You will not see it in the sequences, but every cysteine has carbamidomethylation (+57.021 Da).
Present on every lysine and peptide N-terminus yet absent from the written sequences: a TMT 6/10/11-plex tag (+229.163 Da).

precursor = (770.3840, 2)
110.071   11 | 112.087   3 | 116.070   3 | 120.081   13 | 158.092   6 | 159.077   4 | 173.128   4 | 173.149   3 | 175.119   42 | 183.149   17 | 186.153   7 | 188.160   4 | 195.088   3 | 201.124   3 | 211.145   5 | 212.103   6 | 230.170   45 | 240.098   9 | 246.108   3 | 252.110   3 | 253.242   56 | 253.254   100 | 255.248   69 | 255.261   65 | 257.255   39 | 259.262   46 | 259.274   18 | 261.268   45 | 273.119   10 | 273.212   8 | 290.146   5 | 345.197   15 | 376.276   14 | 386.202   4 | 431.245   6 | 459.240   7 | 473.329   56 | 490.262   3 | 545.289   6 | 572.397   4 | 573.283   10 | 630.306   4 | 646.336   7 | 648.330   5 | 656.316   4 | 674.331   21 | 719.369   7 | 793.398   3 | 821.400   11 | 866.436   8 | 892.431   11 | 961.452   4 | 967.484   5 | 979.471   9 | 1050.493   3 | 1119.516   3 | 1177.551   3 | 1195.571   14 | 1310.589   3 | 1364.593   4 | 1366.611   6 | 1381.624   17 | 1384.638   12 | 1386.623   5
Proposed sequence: DNNTFASASLDR - 0.99
Formula: C61[13C]4H103N18[15N]O24; Mass error: +0.4 ppm; Explained intensity: 30%; Bonds covered: 10 of 11; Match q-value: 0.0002; Species: Mytilus galloprovincialis; Measured neutral mass: 1538.753 Da; Stretches of unproven order: S9-L10
Annotated peaks: cleaved tag = 230.170, y1 = 175.119, b4 = 674.331, b1 = 345.197, y11 = 1195.571, immonium F = 120.081, b5 = 821.400, b6 = 892.431, b3 = 573.283, y2-NH3 = 273.119, b7 = 979.471, y8 = 866.436, y7 = 719.369, b2 = 459.240, a4 = 646.336, y1-NH3 = 158.092, a3 = 545.289, a2 = 431.245, y2 = 290.146, y6 = 648.330, y9 = 967.484, b7-H2O = 961.452, b4-H2O = 656.316, y3-NH3 = 386.202, y11-H2O = 1177.551, y4 = 490.262, immonium R-NH3 = 112.087, b9-H2O = 1119.516, int(SAS) = 246.108

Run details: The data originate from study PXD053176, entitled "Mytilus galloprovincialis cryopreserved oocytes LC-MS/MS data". The sample was taken from Mytilus galloprovincialis. Sample conditions: material: oocytes; multiplexed conditions: seawater control, DMSO 1.5 M, ethylene glycol 1.5 M, each cryoprotectant with flash freezing or monitored slow freezing; fraction: 3. The proteins had been digested by trypsin. Mass spectrometer used: LTQ Orbitrap Elite.